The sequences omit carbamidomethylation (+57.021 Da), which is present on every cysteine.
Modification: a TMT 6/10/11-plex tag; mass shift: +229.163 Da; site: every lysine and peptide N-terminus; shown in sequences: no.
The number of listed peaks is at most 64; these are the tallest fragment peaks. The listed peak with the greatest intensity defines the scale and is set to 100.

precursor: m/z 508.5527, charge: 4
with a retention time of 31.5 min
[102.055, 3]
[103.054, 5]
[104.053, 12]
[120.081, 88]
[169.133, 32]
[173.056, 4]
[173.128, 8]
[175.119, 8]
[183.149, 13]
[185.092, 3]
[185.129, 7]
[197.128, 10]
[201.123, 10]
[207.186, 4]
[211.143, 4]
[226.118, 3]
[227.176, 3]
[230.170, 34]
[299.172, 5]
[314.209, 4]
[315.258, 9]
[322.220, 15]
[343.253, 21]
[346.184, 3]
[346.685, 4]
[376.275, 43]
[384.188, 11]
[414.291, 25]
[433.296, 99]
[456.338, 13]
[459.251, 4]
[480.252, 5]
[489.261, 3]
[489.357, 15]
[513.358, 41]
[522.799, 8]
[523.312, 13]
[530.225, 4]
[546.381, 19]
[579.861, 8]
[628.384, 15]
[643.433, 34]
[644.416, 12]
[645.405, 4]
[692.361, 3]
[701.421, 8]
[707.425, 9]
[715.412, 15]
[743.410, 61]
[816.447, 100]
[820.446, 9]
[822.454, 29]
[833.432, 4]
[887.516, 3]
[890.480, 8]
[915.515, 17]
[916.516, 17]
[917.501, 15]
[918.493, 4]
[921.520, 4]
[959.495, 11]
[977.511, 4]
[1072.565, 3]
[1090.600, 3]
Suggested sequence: LAVDDFSLLANPIGK
Conf.: high
Competing matches: n/a
Precursor mass error: -0.0 ppm
Matched intensity: 59%
Bonds covered: 12 of 14
Residues whose order the peaks leave open: L9-N11
Peak assignments: 376.275 = y1, 433.296 = y2, 546.381 = y3, 643.433 = y4, 322.220 = y4^2, 343.253 = b1, 414.291 = b2, 513.358 = b3, 628.384 = b4, 743.410 = b5, 890.480 = b6, 977.511 = b7, 1090.600 = b8, 959.495 = b7-18, 315.258 = a1, 715.412 = a5, 173.128 = int. SL-28, 183.149 = int. PI-28, 185.129 = int. LA, 201.123 = int. SL, 211.143 = int. PI, 227.176 = int. LL, 299.172 = int. LAN, 314.209 = int. SLL, 120.081 = imm F, 230.170 = tag ion

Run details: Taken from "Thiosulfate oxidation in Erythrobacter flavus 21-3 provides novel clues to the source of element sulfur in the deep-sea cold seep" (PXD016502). The sample was taken from Qipengyuania flava. Experimental condition: strain: 21-3; genome: CP032228; material: cells; genotype: wild type; medium: 2216E marine broth in artificial seawater. The sample was digested using trypsin. Acquisition: HCD on Q Exactive Plus.